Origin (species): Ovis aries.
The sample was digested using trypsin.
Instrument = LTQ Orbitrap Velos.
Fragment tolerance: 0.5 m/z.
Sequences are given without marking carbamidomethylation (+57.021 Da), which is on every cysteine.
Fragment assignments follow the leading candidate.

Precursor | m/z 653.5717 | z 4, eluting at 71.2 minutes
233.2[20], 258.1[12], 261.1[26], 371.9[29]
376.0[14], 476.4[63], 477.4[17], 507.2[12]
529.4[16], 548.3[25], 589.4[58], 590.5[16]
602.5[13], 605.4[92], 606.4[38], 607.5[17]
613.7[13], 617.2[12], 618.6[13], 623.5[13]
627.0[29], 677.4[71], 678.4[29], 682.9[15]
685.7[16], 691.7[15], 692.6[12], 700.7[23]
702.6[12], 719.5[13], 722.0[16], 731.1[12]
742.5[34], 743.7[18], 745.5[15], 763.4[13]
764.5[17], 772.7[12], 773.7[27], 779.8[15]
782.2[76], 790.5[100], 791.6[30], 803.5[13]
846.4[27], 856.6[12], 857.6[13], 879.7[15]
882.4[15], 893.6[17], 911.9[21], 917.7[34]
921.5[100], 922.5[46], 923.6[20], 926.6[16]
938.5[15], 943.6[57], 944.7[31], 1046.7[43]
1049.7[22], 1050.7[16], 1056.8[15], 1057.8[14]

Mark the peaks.
476.4 y4, 605.4 y5 +E, 742.5 y6 +H, 371.9 y6 2+, 856.6 y7 +N, 943.6 y8 +S, 700.7 y12 2+, 782.2 y13 2+ +Y, 911.9 y15 2+ +MK, 548.3 b4, 677.4 b5 +E, 790.5 b6 +I, 921.5 b7 +M, 1049.7 b8 +K, 722.0 b11 2+ +YET, 926.6 b15-H2O 2+ or y8-NH3, 477.4 y4 isotope, 606.4 y5 isotope, 678.4 b5 isotope, 791.6 b6 isotope, 922.5 b7 isotope, 944.7 y8 isotope, 1050.7 b8 isotope

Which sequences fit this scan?
RMMEEIMKYETLISNHESTIR
Match confidence: secure
Competing matches: none close

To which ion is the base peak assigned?
It is b7 at m/z 921.5: the first 7 residues (RMMEEIM), charge 1+.

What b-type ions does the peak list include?
b4, b5, b6, b7, b8 and b11.

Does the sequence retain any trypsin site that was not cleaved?
The enzyme failed to cut after R1 and K8, giving a count of 2.